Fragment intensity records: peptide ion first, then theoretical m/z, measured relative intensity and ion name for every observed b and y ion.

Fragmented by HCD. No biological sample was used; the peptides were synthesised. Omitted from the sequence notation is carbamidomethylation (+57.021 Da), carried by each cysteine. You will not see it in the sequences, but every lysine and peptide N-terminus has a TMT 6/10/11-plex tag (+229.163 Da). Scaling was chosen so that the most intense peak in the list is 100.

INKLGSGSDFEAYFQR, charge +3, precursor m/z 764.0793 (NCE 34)
175.119 63 y1+
303.178 7 y2+
343.254 31 b1+
407.781 24 b3++
450.246 8 y3+
457.297 5 b2+
464.323 32 b4++
492.834 22 b5++
536.350 13 b6++
564.861 6 b7++
608.377 16 b8++
613.309 4 y4+
665.890 100 b9++
684.346 32 y5+
739.424 24 b10++
803.946 63 b11++
813.389 7 y6+
839.464 67 b12++
920.996 15 b13++
960.457 35 y7+
974.492 26 y15++
994.530 10 b14++
1058.559 18 b15++
1075.484 6 y8+
1219.538 6 y10+
1306.570 5 y11+
1363.591 9 y12+

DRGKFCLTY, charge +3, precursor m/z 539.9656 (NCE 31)
182.081 90 y1+
251.153 34 b2++
283.129 70 y2+
345.197 48 b1+
458.292 28 b4++
531.827 46 b5++
558.320 24 b3+
611.842 26 b6++
637.350 100 y8++
668.384 94 b7++
718.908 74 b8++
1117.591 18 y7+

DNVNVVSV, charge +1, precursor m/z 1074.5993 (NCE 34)
205.118 2 y2+
345.197 42 b1+
459.240 68 b2+
558.308 39 b3+
672.351 100 b4+
771.420 38 b5+
870.488 9 b6+
957.520 1 b7+

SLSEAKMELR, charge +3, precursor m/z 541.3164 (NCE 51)
175.119 100 y1+
288.203 66 y2+
317.202 49 b1+
417.246 3 y3+
430.286 27 b2+
517.318 26 b3+
537.832 21 b6++
548.286 8 y4+
603.352 2 b7++
646.361 44 b4+
717.398 23 b5+
976.581 2 y6+

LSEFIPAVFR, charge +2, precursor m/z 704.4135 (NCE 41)
175.119 62 y1+
322.187 11 y2+
343.254 29 b1+
421.256 5 y3+
430.286 15 b2+
492.293 3 y4+
559.329 69 b3+
589.346 39 y5+
702.430 10 y6+
706.397 100 b4+
819.481 62 b5+
849.498 22 y7+
916.534 5 b6+
978.541 8 y8+
987.571 16 b7+
1065.573 31 y9+
1086.640 2 b8+

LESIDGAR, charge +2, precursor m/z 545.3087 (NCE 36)
175.119 24 y1+
246.156 1 y2+
303.178 100 y3+
343.254 12 b1+
418.204 26 y4+
472.297 15 b2+
559.329 25 b3+
618.321 9 y6+
672.413 14 b4+
747.363 8 y7+
787.440 58 b5+
844.461 13 b6+
915.498 7 b7+

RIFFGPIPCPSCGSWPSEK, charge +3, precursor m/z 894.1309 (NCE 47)
193.639 18 b1++
323.716 6 b3++
345.205 4 y4++
376.276 72 y1+
386.271 37 b1+
397.250 7 b4++
425.760 36 b5++
474.287 59 b6++
499.355 7 b2+
505.318 30 y2+
530.829 11 b7++
592.350 42 y3+
646.424 8 b3+
659.371 4 b9++
689.403 100 y4+
793.492 9 b4+
850.514 31 b5+
875.482 10 y5+
947.566 13 b6+
1060.651 7 b7+

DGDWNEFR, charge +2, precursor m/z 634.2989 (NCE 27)
175.119 29 y1+
322.187 100 y2+
345.197 18 b1+
402.219 2 b2+
451.230 2 y3+
517.246 83 b3+
565.273 2 y4+
703.325 6 b4+
751.352 60 y5+
817.368 13 b5+
923.401 13 y7+
946.410 59 b6+
1093.479 10 b7+

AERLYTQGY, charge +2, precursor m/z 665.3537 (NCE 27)
182.081 38 y1+
239.103 41 y2+
301.207 20 b1+
350.221 9 b4++
367.161 17 y3+
430.250 28 b2+
431.753 22 b5++
468.209 14 y4+
482.277 34 b6++
546.306 100 b7++
574.817 93 b8++
586.351 13 b3+
699.435 8 b4+
900.457 33 y7+
963.546 17 b6+
1029.500 22 y8+
1091.605 17 b7+
1148.626 12 b8+

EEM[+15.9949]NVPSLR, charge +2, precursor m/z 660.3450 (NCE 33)
175.119 100 y1+
288.203 8 y2+
359.213 49 b1+
375.235 3 y3+
472.288 41 y4+
488.255 36 b2+
635.291 6 b3+
749.334 15 b4+
832.435 4 y7+
848.402 27 b5+
961.477 5 y8+
1032.487 3 b7+
1145.571 5 b8+